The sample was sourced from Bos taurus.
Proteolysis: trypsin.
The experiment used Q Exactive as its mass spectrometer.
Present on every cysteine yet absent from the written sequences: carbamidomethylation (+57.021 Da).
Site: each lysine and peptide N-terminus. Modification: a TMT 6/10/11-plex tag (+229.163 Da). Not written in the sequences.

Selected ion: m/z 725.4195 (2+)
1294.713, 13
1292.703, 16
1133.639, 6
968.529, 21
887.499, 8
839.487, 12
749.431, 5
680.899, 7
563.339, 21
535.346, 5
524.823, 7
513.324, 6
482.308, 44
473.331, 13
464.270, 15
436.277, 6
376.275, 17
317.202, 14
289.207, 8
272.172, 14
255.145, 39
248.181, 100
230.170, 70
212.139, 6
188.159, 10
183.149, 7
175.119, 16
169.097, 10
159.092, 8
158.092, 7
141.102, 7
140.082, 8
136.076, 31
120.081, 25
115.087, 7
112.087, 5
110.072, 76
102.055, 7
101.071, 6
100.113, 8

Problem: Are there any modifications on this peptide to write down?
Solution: The answer is no.

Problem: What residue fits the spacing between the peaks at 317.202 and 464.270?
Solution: The observed gap, 147.068, agrees with the residue mass of phenylalanine (F), 147.068.

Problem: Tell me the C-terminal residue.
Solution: R, that is, arginine.

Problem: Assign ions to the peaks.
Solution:
y1+ 175.12
y2+ 272.17
y4+ 482.31
y7+ 887.50
y9+ 1133.64
b1+ 317.20
b2+ 464.27
b3+ 563.34
b5+ 839.49
b6+ 968.53
y1-NH3+ 158.09
y2-NH3+ 255.15
a1+ 289.21
a2+ 436.28
a3+ 535.35
Imm-E 102.06
Imm-R-NH3 112.09
Imm-F 120.08
Imm-Y 136.08
intact tag 230.17

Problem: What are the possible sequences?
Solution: SFVYLEPLPR
Est. probability: 0.99
Not ruled out: none in contention

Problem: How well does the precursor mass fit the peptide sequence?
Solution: +1.0 ppm, based on a calculated m/z of 725.4188.

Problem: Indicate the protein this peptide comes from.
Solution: Alpha-2-macroglobulin (A2M, Q7SIH1), residues 457 to 466.